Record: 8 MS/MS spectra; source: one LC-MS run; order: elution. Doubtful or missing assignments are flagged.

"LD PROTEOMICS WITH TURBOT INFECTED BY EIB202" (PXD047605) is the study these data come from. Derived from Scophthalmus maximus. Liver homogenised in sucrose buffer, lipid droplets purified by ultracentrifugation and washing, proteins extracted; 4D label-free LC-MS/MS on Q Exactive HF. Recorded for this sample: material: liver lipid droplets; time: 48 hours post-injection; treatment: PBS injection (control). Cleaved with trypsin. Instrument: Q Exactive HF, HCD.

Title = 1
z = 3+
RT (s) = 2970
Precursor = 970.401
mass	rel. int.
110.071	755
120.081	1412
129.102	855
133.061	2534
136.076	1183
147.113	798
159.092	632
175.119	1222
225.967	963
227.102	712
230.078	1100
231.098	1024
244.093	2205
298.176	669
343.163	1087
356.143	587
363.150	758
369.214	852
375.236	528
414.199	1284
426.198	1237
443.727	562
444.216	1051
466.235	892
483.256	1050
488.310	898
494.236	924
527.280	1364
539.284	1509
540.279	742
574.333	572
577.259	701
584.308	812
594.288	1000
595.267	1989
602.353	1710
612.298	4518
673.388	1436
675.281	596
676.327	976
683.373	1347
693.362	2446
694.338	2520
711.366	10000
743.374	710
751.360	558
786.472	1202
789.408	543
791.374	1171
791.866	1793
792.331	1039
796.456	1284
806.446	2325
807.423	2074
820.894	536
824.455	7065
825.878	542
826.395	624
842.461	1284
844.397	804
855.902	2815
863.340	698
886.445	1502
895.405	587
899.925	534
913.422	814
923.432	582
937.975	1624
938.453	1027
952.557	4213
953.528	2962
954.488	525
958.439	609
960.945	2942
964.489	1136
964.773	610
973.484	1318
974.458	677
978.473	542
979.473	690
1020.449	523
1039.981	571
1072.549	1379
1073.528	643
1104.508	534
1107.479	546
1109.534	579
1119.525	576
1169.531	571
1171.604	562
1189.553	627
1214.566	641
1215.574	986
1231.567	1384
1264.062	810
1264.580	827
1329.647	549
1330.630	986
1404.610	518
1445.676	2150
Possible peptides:
* DNLTLWTSDNAPEESEGGEAGEGGETEN at M+1 - high
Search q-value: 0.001 | Order taken from the database: D1-N2, L5-W6, T7-A11, P12-E19, A20-E25, T26-E27
Fragment ions: y1 = 133.061 | y2-18 = 244.093 | b5-18 = 539.284 | b11 = 1231.567 | b4-18 = 426.198 | b2 = 230.078 | b3 = 343.163 | b4 = 444.216 | y3 = 363.150 | b6 = 743.374 | y9 = 863.340 | Imm-W = 159.092 | b7-18 = 826.395

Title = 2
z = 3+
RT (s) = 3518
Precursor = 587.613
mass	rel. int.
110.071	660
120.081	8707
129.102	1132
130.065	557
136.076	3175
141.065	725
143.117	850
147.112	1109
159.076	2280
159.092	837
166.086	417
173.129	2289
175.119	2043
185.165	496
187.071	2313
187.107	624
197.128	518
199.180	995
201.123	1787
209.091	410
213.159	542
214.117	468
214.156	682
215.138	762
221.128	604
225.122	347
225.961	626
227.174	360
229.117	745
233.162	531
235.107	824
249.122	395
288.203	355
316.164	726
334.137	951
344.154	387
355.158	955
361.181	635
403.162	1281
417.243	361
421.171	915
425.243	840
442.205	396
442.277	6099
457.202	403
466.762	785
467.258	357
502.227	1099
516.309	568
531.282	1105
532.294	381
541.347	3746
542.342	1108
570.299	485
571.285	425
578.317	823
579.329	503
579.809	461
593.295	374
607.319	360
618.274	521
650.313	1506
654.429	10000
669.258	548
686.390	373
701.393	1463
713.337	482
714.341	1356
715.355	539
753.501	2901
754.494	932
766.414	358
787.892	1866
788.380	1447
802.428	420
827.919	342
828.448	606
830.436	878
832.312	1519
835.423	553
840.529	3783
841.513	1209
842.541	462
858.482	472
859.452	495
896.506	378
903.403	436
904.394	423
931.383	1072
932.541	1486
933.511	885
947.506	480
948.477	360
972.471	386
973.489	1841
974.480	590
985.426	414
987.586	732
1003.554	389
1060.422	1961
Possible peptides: unassigned

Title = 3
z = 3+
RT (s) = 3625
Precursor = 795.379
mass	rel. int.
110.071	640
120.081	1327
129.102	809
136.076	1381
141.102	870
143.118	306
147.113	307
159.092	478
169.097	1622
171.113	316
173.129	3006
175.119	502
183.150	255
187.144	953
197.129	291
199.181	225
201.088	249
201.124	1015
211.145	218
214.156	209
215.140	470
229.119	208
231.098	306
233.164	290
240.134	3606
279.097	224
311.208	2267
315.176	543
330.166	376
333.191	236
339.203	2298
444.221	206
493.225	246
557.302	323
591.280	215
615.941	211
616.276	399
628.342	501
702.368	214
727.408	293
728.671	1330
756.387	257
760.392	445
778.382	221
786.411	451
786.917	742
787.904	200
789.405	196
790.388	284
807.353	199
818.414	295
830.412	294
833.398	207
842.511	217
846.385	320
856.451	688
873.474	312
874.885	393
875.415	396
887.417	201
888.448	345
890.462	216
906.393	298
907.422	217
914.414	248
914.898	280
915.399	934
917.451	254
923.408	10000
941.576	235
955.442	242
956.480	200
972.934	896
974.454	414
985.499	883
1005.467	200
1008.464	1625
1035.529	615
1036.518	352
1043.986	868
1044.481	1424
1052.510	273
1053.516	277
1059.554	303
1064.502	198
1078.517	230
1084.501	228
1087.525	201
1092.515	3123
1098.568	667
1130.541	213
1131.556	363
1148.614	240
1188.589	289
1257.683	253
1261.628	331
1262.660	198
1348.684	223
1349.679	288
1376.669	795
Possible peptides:
* TVPAAVPGIC(cam)FLSGGQSEEEASR with a sodium ion in place of a proton (+21.982 Da); the site is not settled - low
Fragment ions: y17(2+) = 923.408 | int PAA = 240.134 | y21(2+) = 1092.515 | a2 = 173.129 | int VPAA = 339.203 | y19(2+) = 1008.464 | y20(2+) iso1 = 1044.481 | y21(3+) = 728.671 | Imm-F = 120.081 | b2 = 201.124 | y18(2+) = 972.934 | y20(2+) = 1043.986 | y3-18 = 315.176 | y1 = 175.119 | y16(2+) = 874.885 | y15(2+) = 846.385 | y17-17(2+) = 914.898 | y17-18(2+) = 914.414 | y3 = 333.191 | y5 = 591.280 | y4-18 = 444.221

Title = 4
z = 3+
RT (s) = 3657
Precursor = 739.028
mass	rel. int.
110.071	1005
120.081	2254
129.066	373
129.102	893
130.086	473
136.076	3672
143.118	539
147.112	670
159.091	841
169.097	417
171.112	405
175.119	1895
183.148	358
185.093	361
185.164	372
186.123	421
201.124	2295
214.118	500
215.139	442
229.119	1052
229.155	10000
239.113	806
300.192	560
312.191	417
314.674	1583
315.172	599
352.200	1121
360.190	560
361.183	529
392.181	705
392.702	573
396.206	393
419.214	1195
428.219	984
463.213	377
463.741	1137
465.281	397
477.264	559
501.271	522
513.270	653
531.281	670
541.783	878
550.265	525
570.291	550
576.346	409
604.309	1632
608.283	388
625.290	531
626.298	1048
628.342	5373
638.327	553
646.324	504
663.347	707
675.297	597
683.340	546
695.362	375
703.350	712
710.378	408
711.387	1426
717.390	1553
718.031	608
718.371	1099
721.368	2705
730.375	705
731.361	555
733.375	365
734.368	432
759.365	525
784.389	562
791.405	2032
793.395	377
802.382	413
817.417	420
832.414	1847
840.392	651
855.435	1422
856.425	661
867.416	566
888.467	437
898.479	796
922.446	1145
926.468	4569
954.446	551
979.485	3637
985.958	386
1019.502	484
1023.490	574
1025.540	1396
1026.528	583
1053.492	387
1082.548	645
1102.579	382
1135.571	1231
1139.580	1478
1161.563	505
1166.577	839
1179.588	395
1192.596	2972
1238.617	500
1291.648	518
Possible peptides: not identified

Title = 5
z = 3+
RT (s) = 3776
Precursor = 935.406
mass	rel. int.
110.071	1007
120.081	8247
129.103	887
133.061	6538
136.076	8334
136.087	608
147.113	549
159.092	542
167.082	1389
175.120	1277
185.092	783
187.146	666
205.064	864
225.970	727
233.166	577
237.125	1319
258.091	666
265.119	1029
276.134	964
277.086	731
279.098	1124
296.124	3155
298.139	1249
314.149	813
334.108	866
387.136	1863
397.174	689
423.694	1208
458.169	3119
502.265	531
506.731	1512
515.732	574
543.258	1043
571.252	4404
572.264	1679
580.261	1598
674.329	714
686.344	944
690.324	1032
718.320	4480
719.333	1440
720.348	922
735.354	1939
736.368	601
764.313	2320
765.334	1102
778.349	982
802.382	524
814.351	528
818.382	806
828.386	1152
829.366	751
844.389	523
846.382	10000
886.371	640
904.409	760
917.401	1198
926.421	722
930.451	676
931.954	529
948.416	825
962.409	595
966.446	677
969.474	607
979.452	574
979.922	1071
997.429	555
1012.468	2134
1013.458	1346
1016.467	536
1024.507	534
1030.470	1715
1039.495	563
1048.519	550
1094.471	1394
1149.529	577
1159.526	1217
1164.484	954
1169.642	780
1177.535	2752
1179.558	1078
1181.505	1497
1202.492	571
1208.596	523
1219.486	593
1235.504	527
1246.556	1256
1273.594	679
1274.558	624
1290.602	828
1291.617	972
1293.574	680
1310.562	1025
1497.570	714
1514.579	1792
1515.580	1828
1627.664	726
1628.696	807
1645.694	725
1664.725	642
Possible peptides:
* C(cam)PEALFQPSFLGM(ox)ESC(cam)GIHETTYN - very high
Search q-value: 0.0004 | Order taken from the database: C1-P2, P8-S9, G12-E14, C16-I18, H19-T21
Fragment ions: b7 = 846.382 | Imm-Y = 136.076 | Imm-F = 120.081 | y1 = 133.061 | b6 = 718.320 | b5 = 571.252 | y2 = 296.124 | b4 = 458.169 | b10 = 1177.535 | y6 = 764.313 | b9-18 = 1012.468 | b3 = 387.136 | y13 iso1 = 1515.580 | y13 = 1514.579 | b9 = 1030.470 | y10 = 1181.505 | y9 = 1094.471 | int PS-18 = 167.082 | b9-17 = 1013.458 | int TY-28 = 237.125 | b22-17(2+) = 1246.556 | int PEA = 298.139 | b10-18 = 1159.526 | y8-17 = 917.401 | b7-18 = 828.386 | y2-17 = 279.098 | y17(2+) = 979.922 | a5 = 543.258 | a6 = 690.324 | int TY = 265.119 | Imm-H = 110.071 | int FQ = 276.134 | y10-17 = 1164.484 | int GM(ox)E = 334.108 | int GM(ox) = 205.064 | b11 = 1290.602 | a7 = 818.382 | int PS = 185.092 | b7-17 = 829.366 | int M(ox)E = 277.086 | y14 = 1627.664 | b8-17 = 926.421 | y13-17 = 1497.570 | y3 = 397.174 | b11-17 = 1273.594 | b2 = 258.091 | int PSFLG = 502.265 | y14(2+) = 814.351

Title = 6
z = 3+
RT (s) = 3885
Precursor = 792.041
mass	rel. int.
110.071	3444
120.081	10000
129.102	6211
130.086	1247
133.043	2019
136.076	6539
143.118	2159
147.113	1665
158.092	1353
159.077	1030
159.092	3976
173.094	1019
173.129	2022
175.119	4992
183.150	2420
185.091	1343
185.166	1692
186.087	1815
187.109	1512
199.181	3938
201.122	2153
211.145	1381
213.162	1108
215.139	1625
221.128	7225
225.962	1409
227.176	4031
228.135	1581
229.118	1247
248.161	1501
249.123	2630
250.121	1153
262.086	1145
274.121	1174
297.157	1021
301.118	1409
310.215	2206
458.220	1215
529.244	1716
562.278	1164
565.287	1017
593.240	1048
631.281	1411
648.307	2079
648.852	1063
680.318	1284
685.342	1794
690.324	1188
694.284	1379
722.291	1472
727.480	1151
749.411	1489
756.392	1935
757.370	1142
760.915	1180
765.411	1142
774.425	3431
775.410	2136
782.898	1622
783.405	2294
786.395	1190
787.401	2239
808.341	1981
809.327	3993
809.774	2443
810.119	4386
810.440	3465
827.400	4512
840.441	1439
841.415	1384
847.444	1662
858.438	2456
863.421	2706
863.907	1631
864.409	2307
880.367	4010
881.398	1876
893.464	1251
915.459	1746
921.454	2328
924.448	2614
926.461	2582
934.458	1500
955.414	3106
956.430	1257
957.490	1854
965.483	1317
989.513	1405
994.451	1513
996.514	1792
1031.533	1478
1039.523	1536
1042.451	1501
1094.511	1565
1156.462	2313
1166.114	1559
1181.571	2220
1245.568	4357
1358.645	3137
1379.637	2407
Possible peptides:
* TFNADVPLVLM(ox)NSFNTDDDTK at M+1 - very high
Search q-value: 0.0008 | Order taken from the database: T1-F2, N3-V6, P7-L8, L10-M11
Fragment ions: Imm-F = 120.081 | a2 = 221.128 | y1-18 = 129.102 | y8 = 955.414 | b2 = 249.123 | b8 = 858.438 | y10 = 1156.462 | int VPL = 310.215 | b6 = 648.307 | y7 = 808.341 | b9 = 957.490 | y1 = 147.113 | y2 = 248.161 | y9 = 1042.451 | b8-18 = 840.441 | b6-17 = 631.281 | b8-17 = 841.415 | y6 = 694.284 | y1-17 = 130.086 | y5 = 593.240 | y3-18(2+) = 173.094

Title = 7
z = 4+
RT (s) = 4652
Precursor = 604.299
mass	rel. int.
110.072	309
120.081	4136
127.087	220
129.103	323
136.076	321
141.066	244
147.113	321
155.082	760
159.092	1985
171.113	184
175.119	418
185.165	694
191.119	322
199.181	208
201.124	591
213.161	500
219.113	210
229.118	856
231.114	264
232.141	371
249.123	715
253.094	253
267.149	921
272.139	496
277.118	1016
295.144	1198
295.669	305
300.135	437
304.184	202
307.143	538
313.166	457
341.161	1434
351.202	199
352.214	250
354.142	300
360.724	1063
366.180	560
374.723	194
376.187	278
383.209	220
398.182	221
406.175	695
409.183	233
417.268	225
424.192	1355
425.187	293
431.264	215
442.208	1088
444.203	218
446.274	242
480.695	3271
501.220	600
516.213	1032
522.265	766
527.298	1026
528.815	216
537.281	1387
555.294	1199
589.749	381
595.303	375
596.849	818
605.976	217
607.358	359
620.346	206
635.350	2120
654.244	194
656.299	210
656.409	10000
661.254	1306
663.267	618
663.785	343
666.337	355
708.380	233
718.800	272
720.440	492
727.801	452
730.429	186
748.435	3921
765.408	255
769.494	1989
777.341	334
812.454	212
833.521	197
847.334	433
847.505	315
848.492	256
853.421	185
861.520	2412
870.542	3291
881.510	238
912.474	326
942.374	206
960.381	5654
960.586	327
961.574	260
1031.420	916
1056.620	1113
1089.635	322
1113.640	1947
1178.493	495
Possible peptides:
* IGVHDLILVEFFAP(ox)WC(cam)GHC(cam)K - high
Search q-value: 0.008 | Order taken from the database: I1-G2, V3-D5
Fragment ions: y7 = 960.381 | Imm-F = 120.081 | b7 = 748.435 | y7(2+) = 480.695 | b8 = 861.520 | b6 = 635.350 | Imm-W = 159.092 | y5 = 661.254 | y8(2+) = 516.213 | y8 = 1031.420 | b5 = 522.265 | y4 = 501.220 | int HDL = 366.180 | y2 = 307.143 | y9 = 1178.493 | a7 = 720.440 | y11(2+) = 727.801 | y6 = 847.334 | y9(2+) = 589.749 | a6 = 607.358 | y12(2+) = 777.341 | b9 = 960.586 | y1-18 = 129.103 | b10 = 1089.635 | y1 = 147.113 | Imm-H = 110.072 | int VEF = 376.187 | y11-18(2+) = 718.800 | int GVHD = 409.183 | y3 = 444.203 | b8(2+) = 431.264 | a8 = 833.521 | b7(2+) = 374.723 | int P(ox)WC(cam)GH = 654.244 | b7-18 = 730.429 | b2 = 171.113

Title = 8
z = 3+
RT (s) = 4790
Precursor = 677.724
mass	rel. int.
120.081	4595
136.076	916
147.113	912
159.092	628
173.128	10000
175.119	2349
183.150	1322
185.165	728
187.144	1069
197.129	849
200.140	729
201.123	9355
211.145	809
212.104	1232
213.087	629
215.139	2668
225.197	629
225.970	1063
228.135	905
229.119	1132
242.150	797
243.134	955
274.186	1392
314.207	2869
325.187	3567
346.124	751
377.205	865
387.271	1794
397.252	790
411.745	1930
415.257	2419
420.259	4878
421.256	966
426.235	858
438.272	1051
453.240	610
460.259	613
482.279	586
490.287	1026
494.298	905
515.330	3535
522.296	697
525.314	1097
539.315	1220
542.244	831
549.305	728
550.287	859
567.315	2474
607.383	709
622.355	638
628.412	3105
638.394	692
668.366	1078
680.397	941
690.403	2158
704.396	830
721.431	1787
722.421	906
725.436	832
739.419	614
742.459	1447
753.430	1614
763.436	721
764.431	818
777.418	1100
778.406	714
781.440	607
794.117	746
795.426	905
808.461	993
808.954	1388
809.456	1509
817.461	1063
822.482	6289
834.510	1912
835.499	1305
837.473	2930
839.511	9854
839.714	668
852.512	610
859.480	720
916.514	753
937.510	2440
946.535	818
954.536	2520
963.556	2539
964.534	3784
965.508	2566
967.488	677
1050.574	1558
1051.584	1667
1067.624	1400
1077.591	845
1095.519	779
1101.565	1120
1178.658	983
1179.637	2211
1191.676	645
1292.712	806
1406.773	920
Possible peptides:
* SLLTPLN(-nh3)LEIDPNIQIVR - low
Fragment ions: a2 = 173.128 | y7 = 839.511 | b2 = 201.123 | y7-17 = 822.482 | y7(2+) = 420.259 | b9 = 964.534 | int PNI = 325.187 | y4 = 515.330 | y5 = 628.412 | b3 = 314.207 | int LT = 215.139 | y17-18(2+) = 963.556 | y8 = 954.536 | y8-17 = 937.510 | b4 = 415.257 | y1 = 175.119 | y10-17 = 1179.637 | y7-17(2+) = 411.745 | y3 = 387.271 | y14(2+) iso1 = 809.456 | y6 = 742.459 | y9 = 1067.624 | y2 = 274.186 | y14(2+) = 808.954 | int PL-28 = 183.150 | b8 = 835.499 | int PN = 212.104 | int ID = 229.119 | y9-18(2+) = 525.314 | int LT-28 = 187.144 | y10-18 = 1178.658 | int LE = 243.134 | y12 = 1406.773 | b5-18 = 494.298 | int NI = 228.135 | int PLN(-nh3)LE = 550.287 | int LT-18 = 197.129 | y6-17 = 725.436 | b7-18 = 704.396 | b9-18 = 946.535 | int PL = 211.145 | y11-17 = 1292.712 | int IQ = 242.150 | int NI-28 = 200.140 | y15(2+) = 859.480 | b6-18 = 607.383 | int DP = 213.087